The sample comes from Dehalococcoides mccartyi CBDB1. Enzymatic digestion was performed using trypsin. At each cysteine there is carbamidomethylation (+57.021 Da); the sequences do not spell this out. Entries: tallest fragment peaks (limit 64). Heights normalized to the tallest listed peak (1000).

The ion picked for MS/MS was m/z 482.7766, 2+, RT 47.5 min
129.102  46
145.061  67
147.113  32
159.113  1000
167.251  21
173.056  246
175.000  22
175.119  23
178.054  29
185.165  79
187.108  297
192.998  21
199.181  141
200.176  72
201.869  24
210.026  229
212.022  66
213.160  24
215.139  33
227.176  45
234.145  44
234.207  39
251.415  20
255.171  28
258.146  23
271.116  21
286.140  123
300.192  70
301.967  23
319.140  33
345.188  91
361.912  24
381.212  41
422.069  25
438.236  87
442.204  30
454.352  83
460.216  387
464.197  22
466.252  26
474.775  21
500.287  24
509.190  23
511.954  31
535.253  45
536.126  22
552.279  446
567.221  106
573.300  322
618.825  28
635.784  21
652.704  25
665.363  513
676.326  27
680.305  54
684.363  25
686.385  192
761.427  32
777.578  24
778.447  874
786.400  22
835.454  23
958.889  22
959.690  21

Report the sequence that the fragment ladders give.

The precursor at m/z 482.7766, charge 2+, has a neutral mass of 963.539 Da.

y series (read from the C-terminus; start 19.018, water plus a proton):
y1 147.113: +128.095 = K
y2 234.145: +87.032 = S
y3 381.212: +147.067 = F
y4 438.236: +57.024 = G
y5 552.279: +114.043 = N
y6 665.363: +113.084 = L/I
y7 778.447: +113.084 = L/I
Final y -> MH+: 186.10 = perhaps W, or S + V (order unknown)

b series | from N-terminus | start H+ (1.007):
b2 187.108: +186.101 = perhaps S + V (order unknown)
b3 300.192: +113.084 = L/I

That gives [186.101]LLNGFSK; these steps do not settle the rest. Read L as L or I.

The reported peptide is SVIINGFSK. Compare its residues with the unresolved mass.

186.101: SV, 186.100 by calculation
Whole peptide: calculated 963.539 Da, measured 963.539.

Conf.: near certain, 99%
Peak annotations: 159.113 -> a2, 778.447 -> y7, 665.363 -> y6, 552.279 -> y5, 187.108 -> b2, 199.181 -> internal II-CO, 438.236 -> y4, 185.165 -> internal VI-CO, 300.192 -> b3, 129.102 -> y1-H2O, 227.176 -> internal II, 535.253 -> y5-NH3, 234.145 -> y2, 381.212 -> y3, 319.140 -> internal NGF, 761.427 -> y7-NH3, 147.113 -> y1, 213.160 -> internal VI